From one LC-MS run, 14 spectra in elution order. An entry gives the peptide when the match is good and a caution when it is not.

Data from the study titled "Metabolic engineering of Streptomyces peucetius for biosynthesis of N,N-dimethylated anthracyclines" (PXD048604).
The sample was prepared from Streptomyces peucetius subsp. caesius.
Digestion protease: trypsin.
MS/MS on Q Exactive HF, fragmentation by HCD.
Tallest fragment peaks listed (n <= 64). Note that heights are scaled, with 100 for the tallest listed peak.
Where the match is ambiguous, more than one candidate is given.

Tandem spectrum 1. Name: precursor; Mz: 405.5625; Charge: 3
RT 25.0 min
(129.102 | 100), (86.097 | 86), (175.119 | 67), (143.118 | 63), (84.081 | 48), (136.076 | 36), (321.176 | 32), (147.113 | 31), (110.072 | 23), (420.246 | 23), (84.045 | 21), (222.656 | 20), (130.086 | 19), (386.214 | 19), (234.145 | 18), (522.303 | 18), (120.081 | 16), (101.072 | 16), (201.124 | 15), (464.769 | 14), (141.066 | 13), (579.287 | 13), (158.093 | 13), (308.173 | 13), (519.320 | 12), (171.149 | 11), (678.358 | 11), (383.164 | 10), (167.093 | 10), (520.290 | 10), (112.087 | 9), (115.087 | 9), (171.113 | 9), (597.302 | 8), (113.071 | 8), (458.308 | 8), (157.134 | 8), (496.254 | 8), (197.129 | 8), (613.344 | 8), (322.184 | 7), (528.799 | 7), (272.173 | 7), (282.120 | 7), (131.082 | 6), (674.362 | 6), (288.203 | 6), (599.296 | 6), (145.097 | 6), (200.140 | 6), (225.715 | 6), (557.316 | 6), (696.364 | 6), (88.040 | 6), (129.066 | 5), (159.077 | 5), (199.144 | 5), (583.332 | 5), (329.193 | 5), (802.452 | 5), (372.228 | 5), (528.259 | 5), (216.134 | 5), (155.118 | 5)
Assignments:
y1: 175.119
y3(2+): 222.656
y6(2+): 372.228
y8(2+): 464.769
y9(2+): 528.799
b2: 159.077
y1-NH3: 158.093
y5-NH3: 613.344
y9-NH3(2+): 520.290
b2-H2O: 141.066
a2: 131.082
immonium Q-NH3: 84.045
immonium L/I: 86.097
immonium D: 88.040
immonium Q: 101.072
immonium R-NH3: 112.087
First choice: GTQGQLADLRR [0.60]

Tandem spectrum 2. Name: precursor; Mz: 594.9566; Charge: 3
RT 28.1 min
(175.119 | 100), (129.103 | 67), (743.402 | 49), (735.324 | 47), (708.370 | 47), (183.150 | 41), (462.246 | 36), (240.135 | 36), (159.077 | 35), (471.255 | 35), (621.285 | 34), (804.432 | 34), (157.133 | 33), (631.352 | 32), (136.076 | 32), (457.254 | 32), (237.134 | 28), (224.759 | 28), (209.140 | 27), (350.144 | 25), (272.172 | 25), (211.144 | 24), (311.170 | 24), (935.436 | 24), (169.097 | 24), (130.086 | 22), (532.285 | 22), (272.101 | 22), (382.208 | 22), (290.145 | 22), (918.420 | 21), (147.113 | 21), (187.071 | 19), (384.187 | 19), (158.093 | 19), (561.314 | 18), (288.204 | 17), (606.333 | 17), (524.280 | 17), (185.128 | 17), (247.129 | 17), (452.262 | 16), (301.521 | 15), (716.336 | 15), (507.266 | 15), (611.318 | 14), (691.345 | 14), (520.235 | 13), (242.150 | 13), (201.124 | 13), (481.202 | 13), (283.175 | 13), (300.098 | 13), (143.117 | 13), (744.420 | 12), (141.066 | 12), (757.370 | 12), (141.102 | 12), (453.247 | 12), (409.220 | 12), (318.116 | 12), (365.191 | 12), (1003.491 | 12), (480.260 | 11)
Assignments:
y1: 175.119
y2: 290.145
y4: 520.235
y6: 735.324
b2: 187.071
b3: 318.116
b5: 621.285
b8: 935.436
y1-NH3: 158.093
b3-H2O: 300.098
b8-NH3: 918.420
a2: 159.077
First choice: DAMFRGEKINTTEDR [0.90]

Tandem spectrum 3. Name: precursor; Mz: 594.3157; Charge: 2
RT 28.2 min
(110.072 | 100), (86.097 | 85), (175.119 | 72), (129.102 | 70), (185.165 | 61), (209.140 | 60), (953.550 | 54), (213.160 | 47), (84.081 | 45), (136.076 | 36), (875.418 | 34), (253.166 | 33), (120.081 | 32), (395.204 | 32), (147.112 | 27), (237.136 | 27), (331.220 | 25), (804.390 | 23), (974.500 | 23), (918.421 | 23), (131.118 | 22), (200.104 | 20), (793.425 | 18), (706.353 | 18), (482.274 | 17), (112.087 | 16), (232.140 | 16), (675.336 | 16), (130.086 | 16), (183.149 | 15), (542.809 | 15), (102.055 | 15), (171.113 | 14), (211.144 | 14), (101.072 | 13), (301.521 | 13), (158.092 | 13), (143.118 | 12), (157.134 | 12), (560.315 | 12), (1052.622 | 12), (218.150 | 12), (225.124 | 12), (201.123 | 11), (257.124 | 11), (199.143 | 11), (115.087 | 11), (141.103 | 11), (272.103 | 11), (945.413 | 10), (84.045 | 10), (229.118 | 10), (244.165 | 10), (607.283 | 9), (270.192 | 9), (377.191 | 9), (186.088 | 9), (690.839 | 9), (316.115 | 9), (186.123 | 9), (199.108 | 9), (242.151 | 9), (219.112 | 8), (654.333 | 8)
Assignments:
y1: 175.119
y3: 395.204
y5: 607.283
y6: 706.353
b2: 270.192
b4: 482.274
b7: 793.425
y1-NH3: 158.092
y3-H2O: 377.191
b2-NH3: 253.166
immonium L/I: 86.097
immonium R-NH3: 112.087
immonium Y: 136.076
First choice: LRPDVPDGYR [0.80]

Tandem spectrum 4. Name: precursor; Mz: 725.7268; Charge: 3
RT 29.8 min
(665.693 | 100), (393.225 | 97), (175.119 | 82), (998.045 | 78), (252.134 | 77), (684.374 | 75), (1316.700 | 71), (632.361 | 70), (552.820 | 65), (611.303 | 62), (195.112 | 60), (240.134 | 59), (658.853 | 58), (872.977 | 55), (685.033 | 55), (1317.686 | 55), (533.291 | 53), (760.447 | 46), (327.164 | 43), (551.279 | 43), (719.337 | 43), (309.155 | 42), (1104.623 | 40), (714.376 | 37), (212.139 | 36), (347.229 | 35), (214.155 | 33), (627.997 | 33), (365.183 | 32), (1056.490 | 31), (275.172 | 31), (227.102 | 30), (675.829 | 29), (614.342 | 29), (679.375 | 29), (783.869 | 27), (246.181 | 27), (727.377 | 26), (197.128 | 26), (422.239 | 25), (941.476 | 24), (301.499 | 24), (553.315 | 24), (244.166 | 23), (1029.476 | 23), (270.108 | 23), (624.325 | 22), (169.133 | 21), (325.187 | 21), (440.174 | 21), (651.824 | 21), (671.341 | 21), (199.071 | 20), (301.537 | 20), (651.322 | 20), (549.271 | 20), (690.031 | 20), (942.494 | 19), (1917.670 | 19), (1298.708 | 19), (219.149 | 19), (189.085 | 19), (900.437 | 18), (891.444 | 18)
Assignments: nothing assigned
First choice: unknown

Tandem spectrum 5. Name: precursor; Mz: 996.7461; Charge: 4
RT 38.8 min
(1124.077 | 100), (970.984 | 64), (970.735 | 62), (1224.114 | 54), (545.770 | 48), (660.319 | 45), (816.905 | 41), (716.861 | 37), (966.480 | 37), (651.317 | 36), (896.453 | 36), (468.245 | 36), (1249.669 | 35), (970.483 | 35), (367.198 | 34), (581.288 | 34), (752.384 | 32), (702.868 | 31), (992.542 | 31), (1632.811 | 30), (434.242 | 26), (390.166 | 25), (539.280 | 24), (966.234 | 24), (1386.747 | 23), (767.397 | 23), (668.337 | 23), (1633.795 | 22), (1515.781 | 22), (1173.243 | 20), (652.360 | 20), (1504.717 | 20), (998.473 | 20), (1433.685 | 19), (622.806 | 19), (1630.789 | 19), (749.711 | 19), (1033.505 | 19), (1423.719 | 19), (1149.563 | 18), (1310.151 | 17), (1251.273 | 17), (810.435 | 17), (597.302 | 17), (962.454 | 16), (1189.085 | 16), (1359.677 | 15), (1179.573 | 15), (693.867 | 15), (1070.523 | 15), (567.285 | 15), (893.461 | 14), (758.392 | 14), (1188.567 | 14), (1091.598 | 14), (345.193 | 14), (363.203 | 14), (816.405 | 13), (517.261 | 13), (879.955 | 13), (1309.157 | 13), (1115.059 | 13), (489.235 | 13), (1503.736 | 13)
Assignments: nothing assigned
First choice: no confident match

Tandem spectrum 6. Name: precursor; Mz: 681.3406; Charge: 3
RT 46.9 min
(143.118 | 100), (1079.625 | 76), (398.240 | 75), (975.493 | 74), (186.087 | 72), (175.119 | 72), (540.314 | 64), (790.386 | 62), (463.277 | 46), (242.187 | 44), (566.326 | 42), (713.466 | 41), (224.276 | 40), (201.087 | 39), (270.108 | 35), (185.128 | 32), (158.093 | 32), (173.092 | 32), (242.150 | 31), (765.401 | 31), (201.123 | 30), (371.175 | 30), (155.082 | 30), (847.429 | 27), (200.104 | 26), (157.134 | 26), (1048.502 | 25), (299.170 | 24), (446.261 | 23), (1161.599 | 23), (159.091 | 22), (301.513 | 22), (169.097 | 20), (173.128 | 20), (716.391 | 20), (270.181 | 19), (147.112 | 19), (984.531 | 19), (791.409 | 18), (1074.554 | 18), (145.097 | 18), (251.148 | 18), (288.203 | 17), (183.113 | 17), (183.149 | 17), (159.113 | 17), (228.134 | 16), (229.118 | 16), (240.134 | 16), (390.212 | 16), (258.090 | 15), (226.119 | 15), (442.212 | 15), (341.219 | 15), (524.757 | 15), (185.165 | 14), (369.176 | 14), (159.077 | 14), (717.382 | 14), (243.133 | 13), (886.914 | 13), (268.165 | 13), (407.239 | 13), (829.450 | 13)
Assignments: nothing assigned
First choice: unassigned

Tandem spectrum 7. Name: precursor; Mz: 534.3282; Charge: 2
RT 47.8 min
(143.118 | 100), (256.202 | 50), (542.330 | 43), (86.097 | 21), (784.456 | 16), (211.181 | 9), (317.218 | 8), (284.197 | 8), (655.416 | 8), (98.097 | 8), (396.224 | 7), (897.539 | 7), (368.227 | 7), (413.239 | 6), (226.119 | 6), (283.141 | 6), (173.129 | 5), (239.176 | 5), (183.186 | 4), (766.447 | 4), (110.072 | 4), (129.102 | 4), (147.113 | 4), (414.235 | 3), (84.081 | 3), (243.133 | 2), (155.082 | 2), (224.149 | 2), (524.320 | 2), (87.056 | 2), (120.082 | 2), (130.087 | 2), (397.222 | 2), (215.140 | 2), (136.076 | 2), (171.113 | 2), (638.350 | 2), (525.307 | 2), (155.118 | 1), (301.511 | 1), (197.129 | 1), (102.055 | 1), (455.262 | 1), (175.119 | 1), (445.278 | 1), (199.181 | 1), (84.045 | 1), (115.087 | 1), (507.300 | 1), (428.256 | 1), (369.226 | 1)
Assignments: nothing assigned
First choice: no confident match

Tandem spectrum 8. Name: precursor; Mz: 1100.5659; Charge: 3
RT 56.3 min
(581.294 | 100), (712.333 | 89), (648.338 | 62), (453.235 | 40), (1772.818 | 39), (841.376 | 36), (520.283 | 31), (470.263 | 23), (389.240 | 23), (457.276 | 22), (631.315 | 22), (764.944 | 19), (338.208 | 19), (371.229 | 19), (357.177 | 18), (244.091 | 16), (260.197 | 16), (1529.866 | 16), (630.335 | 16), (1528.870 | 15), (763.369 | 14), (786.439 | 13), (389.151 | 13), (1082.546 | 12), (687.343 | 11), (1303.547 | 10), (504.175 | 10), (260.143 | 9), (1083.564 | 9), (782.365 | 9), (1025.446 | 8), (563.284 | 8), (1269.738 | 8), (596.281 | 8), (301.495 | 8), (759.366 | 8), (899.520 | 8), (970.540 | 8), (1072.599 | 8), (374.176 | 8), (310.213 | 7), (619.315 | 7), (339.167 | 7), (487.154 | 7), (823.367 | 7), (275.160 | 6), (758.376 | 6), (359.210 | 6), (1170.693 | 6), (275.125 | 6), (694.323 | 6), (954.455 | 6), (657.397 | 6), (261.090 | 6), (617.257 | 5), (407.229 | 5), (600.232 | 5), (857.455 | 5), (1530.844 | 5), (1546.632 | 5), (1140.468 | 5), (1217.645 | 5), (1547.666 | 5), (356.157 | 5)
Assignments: nothing assigned
First choice: no confident match

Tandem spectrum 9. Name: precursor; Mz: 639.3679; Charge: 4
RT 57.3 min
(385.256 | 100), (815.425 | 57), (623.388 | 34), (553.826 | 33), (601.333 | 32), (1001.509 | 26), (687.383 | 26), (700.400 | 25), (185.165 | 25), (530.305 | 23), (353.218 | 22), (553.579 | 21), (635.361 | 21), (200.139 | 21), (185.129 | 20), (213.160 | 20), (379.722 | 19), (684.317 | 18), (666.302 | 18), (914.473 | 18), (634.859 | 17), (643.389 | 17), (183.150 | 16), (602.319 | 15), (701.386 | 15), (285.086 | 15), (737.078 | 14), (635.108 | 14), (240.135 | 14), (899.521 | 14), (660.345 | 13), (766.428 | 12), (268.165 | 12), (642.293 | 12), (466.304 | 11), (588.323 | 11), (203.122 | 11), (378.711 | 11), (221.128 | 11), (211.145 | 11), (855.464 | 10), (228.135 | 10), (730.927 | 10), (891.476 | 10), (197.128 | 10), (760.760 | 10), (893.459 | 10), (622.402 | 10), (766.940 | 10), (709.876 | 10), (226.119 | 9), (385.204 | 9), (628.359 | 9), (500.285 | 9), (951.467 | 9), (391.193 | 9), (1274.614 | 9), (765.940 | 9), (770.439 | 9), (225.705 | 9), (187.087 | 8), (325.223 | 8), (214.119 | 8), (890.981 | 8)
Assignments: nothing assigned
First choice: unassigned

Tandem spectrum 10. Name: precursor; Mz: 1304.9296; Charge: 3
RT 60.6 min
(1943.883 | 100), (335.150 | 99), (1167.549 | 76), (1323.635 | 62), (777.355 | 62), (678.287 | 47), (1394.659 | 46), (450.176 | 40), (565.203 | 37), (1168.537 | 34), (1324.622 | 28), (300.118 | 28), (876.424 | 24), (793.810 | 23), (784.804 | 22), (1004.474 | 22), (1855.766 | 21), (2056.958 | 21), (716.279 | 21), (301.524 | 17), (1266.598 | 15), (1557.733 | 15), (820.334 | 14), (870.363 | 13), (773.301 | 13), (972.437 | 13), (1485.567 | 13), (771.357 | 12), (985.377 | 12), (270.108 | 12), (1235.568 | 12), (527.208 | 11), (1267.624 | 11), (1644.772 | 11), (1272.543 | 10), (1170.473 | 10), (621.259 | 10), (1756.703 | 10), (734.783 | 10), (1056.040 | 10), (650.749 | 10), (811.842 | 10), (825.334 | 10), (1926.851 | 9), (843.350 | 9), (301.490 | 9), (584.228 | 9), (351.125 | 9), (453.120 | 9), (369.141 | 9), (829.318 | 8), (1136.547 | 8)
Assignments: nothing assigned
First choice: unknown

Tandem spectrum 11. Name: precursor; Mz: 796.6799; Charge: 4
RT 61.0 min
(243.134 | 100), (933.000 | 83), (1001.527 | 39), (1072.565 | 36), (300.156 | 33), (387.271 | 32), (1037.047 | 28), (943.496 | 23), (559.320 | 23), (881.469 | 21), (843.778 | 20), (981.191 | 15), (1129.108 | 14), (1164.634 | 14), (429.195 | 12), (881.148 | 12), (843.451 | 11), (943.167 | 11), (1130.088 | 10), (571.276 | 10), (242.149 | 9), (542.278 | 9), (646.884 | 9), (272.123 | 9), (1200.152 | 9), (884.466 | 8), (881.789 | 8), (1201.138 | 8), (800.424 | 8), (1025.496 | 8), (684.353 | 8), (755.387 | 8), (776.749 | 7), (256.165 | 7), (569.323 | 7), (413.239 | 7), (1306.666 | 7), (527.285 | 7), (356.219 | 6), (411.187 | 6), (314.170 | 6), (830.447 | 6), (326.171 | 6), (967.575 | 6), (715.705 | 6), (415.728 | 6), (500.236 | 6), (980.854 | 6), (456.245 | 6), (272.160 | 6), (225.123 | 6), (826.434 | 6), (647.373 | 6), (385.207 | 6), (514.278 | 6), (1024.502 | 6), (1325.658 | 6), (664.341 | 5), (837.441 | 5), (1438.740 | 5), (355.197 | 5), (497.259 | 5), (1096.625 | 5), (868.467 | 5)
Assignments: nothing assigned
First choice: unknown

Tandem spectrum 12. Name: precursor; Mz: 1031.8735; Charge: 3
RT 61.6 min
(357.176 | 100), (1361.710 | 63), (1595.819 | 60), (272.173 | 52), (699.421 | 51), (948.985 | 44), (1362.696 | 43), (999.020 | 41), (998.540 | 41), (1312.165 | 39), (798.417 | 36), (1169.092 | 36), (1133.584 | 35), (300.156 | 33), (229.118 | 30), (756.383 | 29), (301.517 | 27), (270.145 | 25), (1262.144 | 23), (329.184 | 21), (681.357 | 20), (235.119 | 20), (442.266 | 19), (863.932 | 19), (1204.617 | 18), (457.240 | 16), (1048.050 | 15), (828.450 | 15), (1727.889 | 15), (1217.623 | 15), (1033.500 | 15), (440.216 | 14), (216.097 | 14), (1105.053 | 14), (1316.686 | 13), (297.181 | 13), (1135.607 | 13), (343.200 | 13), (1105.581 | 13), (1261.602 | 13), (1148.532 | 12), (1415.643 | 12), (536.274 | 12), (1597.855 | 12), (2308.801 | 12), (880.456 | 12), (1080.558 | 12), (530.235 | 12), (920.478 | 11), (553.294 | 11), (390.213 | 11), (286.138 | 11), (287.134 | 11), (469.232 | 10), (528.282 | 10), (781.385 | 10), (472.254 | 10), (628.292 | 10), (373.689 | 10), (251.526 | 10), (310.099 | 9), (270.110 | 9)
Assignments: nothing assigned
First choice: unknown

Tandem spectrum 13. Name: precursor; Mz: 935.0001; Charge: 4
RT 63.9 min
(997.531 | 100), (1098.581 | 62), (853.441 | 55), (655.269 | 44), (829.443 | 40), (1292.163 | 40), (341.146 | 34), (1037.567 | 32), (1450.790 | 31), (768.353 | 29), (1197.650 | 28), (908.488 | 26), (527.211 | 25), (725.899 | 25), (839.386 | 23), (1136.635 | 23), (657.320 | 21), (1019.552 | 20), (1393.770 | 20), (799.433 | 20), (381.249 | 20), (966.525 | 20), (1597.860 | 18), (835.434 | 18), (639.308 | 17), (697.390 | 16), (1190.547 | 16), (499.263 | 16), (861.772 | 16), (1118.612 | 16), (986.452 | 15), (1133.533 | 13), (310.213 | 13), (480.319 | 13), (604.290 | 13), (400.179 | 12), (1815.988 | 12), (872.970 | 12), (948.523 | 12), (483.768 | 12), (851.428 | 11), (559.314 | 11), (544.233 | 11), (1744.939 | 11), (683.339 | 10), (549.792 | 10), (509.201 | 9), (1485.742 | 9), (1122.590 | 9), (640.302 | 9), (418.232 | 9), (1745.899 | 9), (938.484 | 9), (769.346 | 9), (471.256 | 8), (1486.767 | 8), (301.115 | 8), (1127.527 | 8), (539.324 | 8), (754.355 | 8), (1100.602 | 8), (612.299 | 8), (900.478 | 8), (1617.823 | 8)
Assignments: nothing assigned
First choice: none found

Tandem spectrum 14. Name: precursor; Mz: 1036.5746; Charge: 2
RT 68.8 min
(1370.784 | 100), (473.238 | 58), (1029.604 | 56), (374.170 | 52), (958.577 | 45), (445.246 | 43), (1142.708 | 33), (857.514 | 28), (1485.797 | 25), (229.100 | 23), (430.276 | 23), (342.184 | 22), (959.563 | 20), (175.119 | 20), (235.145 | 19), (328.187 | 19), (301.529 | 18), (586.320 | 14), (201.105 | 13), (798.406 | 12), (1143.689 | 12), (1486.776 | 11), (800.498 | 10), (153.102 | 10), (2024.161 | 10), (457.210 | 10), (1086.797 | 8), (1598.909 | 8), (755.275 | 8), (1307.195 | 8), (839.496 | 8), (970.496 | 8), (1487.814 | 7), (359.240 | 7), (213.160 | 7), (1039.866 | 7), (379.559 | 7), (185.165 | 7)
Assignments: nothing assigned
First choice: no reliable match